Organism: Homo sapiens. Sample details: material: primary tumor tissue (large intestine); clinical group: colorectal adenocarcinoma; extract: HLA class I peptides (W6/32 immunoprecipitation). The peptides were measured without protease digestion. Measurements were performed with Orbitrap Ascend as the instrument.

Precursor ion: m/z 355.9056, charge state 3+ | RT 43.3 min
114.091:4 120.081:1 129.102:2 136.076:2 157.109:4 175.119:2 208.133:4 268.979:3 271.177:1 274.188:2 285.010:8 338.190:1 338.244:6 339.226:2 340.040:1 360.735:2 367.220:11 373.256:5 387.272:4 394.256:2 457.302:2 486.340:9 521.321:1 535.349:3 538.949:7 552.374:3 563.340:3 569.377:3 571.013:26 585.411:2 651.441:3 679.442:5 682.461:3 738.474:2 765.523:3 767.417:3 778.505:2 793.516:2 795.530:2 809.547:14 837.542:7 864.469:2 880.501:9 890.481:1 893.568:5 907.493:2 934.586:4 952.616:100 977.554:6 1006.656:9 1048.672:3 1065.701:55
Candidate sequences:
1. RRAPVVVRL (good, 85%)
Species: Homo sapiens
Marked peaks: 387.27 = y3 | 486.34 = y4 | 585.41 = y5 | 682.46 = y6 | 157.11 = b2²⁺ | 679.44 = b6 | 778.51 = b7 | 114.09 = y1-H2O | 271.18 = y2-NH3 | 367.22 = b3-NH3 | 563.34 = b5-NH3 | 651.44 = a6 | 1065.70 = prec